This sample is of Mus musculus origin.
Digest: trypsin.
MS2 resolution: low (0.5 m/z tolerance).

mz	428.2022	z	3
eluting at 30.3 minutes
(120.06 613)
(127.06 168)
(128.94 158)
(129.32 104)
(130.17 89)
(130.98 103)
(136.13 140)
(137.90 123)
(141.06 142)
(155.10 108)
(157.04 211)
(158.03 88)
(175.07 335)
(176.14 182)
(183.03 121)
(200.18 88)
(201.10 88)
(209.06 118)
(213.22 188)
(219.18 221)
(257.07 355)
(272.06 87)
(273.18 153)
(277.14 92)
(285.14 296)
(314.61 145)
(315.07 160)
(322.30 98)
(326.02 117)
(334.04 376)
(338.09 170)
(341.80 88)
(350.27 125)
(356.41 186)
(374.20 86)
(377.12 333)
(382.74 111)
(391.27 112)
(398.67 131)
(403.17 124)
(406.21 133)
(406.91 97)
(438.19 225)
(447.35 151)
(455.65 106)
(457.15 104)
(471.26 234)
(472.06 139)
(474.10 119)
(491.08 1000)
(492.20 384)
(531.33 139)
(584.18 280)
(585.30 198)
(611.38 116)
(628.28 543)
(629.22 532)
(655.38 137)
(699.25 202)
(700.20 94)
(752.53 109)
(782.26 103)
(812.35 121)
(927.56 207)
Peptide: HFADLAHNSDR 99%
Modified residues: none
Chemical formula: C54H79N19O18
Matched intensity: 48%
Backbone bonds with an ion: 8 of 10
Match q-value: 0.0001
Protein's organism: Mus musculus
Measured neutral mass: 1281.585 Da
Order taken from the database: H1-F2, S9-D10
Ions assigned:
  175.07 y1
  377.12 y3
  491.08 y4
  628.28 y5
  314.61 y5++
  699.25 y6
  350.27 y6++
  812.35 y7
  406.91 y7++
  927.56 y8
  285.14 b2
  471.26 b4
  584.18 b5
  655.38 b6
  157.04 y1-H2O
  338.09 b3-H2O
  257.07 a2
  120.06 imm(F)
  492.20 y4 iso1
  700.20 y6 iso1